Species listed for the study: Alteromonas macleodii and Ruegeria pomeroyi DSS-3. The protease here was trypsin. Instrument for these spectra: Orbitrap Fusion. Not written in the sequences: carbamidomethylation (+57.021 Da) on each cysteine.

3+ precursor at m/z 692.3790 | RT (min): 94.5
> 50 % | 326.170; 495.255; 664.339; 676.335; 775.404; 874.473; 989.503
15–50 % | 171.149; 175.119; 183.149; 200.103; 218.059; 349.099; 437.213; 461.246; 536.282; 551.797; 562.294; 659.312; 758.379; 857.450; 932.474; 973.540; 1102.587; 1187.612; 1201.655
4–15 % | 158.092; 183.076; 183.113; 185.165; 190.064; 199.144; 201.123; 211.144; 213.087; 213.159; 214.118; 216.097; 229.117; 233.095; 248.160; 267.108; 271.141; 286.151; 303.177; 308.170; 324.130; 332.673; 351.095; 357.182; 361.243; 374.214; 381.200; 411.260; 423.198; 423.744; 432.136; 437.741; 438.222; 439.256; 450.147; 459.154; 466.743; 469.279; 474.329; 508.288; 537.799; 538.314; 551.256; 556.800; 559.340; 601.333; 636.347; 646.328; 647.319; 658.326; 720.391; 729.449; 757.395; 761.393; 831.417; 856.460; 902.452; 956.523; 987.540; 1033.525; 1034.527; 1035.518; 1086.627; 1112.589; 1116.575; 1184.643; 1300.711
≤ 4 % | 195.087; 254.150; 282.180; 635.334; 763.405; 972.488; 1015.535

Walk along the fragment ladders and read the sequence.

Taking the precursor at m/z 692.3790 with its charge of 3+, we get a neutral mass of 2074.115 Da.

For the y series, read from the C-terminus and start from water plus a proton (19.018):
y1 175.119: +156.101 = R
y? 303.177: +128.058 = maybe Q, or A + G; order not shown
y? 374.214: +71.037 = A
y? 461.246: +87.032 = S
y? 562.294: +101.048 = T
y? 676.335: +114.041 = N
y? 775.404: +99.069 = V
y? 973.540: +198.136 = a gap consistent with V + V
y? 1086.627: +113.087 = L/I
Last y ion to whole peptide (MH+): 988.50 = an unresolved gap

With a proton (1.007) as the starting point, the b ladder from the N-terminus reads:
b? 308.170: +307.163 = an unresolved gap
b? 437.213: +129.043 = E
b? 536.282: +99.069 = V
b? 664.339: +128.057 = Q
b? 761.393: +97.054 = P
b? 874.473: +113.080 = L/I
b? 989.503: +115.030 = D
b? 1102.587: +113.084 = L/I
b? 1201.655: +99.068 = V
b? 1300.711: +99.056 = V

Putting the steps together: {307.163}EVQPLDLVVVNTSA{128.058}R. This is not a full sequence. Leu and Ile weigh the same, so both are written L.

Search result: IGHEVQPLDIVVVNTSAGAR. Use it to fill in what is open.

- IGH: calculated 307.164, observed 307.163
- GA: calculated 128.059, observed 128.058
Peptide mass: 2074.117 Da (calculated).

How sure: almost certain, 99%
Fragment ions:
874.473,b8
775.404,y8
676.335,y7
664.339,b6
989.503,b9
495.255,b9^2+
326.170,internal PLD
1102.587,b10
973.540,y10
562.294,y6
1201.655,b11
551.797,b10^2+
461.246,y5
536.282,b5
183.149,internal PL-28
175.119,y1
200.103,internal AGA
437.213,b4
758.379,y8-17
659.312,y7-17
171.149,internal VV-28
857.450,b8-17
381.200,b7^2+
374.214,y4
303.177,y3
199.144,internal VV
201.123,internal EV-28
601.333,b11^2+
211.144,internal PL
658.326,y7-18
229.117,internal EV
308.170,b3
757.395,y8-18
439.256,internal PLDI
437.741,b8^2+
856.460,b8-18
1086.627,y11
332.673,b6^2+
216.097,internal NT
213.159,internal IV
636.347,a6
286.151,y3-17
647.319,b6-17
185.165,internal IV-28
324.130,internal GHE
646.328,b6-18
267.108,internal HE
761.393,b7
1300.711,b12
508.288,a5
214.118,internal VN
423.198,internal GHEV
158.092,y1-17
195.087,internal GH
Likely also present: CGMTPDMDLLTK (2+), giving b2 218.059, y2 248.160, b3 349.099, y3 361.243, b4 450.147, y4 474.329, y6 720.391, y8 932.474, y9 1033.525